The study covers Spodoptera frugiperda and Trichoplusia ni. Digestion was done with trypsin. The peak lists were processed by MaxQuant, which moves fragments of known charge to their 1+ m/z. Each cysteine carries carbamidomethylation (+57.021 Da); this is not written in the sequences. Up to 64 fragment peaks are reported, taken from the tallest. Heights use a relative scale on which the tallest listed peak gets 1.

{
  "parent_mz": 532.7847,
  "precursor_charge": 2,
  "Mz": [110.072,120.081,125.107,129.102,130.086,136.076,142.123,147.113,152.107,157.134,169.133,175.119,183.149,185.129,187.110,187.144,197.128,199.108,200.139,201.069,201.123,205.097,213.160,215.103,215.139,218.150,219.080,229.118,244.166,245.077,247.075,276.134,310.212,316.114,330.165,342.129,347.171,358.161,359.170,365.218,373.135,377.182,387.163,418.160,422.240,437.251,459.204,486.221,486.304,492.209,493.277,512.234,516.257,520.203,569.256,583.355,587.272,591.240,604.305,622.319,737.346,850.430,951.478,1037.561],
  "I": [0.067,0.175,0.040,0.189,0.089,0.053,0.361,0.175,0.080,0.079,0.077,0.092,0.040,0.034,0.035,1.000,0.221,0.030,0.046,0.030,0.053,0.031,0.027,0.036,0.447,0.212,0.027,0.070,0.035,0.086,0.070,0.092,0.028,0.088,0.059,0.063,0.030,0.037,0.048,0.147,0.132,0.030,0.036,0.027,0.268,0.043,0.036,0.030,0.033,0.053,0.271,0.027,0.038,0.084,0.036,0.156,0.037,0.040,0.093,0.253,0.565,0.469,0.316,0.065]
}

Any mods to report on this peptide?
Modifications to report: none.

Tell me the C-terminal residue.
K, lysine.

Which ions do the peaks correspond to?
147.113: y1+, 218.150: y2+, 365.218: y3+, 422.240: y4+, 493.277: y5+, 622.319: y6+, 737.346: y7+, 850.430: y8+, 951.478: y9+, 215.139: b2+, 129.102: y1-H2O+, 130.086: y1-NH3+, 200.139: y2-H2O+, 201.123: y2-NH3+, 604.305: y6-H2O+, 197.128: b2-H2O+, 310.212: b3-H2O+, 187.144: a2+, 205.097: int GF, 229.118: int ID, 245.077: int DE, 276.134: int AGF, 316.114: int DEA, 330.165: int TID, 347.171: int AGFA, 358.161: int IDE, 373.135: int DEAG, 120.081: imm. F

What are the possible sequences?
ITIDEAGFAK 99%